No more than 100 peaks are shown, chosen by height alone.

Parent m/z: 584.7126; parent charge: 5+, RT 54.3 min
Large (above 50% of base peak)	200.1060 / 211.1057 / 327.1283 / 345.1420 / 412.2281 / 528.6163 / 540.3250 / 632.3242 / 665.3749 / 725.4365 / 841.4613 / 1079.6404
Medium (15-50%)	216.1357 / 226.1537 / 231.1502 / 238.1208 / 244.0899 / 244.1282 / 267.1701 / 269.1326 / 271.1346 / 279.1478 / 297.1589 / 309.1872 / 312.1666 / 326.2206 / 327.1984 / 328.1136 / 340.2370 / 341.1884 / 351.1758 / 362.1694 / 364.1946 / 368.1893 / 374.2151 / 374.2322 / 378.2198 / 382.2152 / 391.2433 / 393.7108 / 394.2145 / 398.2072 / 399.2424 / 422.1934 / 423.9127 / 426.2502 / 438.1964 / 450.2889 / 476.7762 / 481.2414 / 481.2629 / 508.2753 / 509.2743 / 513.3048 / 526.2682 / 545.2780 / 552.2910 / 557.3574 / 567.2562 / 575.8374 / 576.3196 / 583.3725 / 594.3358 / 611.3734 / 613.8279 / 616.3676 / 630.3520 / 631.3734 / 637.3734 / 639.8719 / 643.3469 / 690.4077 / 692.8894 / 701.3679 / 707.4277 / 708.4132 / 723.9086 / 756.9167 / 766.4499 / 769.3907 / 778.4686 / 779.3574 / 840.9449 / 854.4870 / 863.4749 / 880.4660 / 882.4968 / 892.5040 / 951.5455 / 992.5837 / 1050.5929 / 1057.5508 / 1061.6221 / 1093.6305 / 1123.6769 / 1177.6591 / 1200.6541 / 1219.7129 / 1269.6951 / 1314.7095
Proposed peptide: DQTKAQAAAPASVPAQAPKRTQAPTKASE (probable, 90%)
Modified residues: none
Elemental formula: C123H207N39O43
Precursor error: +1.9 ppm
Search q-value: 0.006
Neutral mass: 2918.527 Da
Residues whose order the peaks leave open: D1-Q2, K4-V13, A17-A23, P24-E29
Marked peaks:
- 345.1420: b3
- 327.1283: b3-H2O
- 632.3242: y6
- 528.6163: y15+++
- 526.2682: b5-H2O
- 244.0899: b2
- 328.1136: b3-NH3
- 692.8894: y13++
- 756.9167: y14++
- 840.9449: y16++

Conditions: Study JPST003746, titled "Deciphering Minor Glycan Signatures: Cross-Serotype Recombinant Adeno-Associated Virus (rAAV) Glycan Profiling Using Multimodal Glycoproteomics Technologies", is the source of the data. Sample conditions: organism: adeno-associated virus (recombinant vector); strain: AAV serotype 5; material: purified recombinant AAV vector preparation. enzyme=Asp-N. MS used: timsTOF fleX MALDI-2.